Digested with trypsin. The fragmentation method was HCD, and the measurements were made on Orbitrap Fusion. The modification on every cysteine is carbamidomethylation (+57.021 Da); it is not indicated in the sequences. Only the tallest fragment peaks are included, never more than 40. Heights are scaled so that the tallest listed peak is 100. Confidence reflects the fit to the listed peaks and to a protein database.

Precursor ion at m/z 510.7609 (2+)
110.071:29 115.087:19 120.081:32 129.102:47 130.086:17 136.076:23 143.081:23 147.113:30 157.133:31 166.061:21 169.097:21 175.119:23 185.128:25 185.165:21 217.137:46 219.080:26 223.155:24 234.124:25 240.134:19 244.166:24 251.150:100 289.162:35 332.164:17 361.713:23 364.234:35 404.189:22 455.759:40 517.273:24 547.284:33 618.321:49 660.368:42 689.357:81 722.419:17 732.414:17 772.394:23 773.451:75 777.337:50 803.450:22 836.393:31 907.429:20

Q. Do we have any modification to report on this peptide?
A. Affirmative: oxidation on M3.

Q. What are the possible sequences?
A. IAM(+15.99)ATLDGGR
Certainty: 99%

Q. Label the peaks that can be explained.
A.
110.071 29 ?
115.087 19 ?
120.081 32 ?
129.102 47 ?
130.086 17 ?
136.076 23 ?
143.081 23 ?
147.113 30 ?
157.133 31 a_2
166.061 21 ?
169.097 21 ?
175.119 23 y_1
185.128 25 b_2
185.165 21 ?
217.137 46 ?
219.080 26 ?
223.155 24 ?
234.124 25 ?
240.134 19 ?
244.166 24 ?
251.150 100 ?
289.162 35 y_3
332.164 17 b_3
361.713 23 ?
364.234 35 ?
404.189 22 y_4
455.759 40 ?
517.273 24 y_5
547.284 33 ?
618.321 49 y_6
660.368 42 ?
689.357 81 y_7
722.419 17 ?
732.414 17 ?
772.394 23 y_8-64
773.451 75 ?
777.337 50 ?
803.450 22 ?
836.393 31 y_8
907.429 20 y_9

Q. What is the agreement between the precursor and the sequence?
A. The mass error is +0.3 ppm, as the calculated m/z is 510.7608.

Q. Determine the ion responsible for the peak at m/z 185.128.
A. m/z 185.128 is b_2: the first 2 residues (IA), charge 1+.

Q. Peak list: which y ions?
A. y1, y3, y4, y5, y6, y7, y8 and y9.

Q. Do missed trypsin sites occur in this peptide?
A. Missed sites: 0.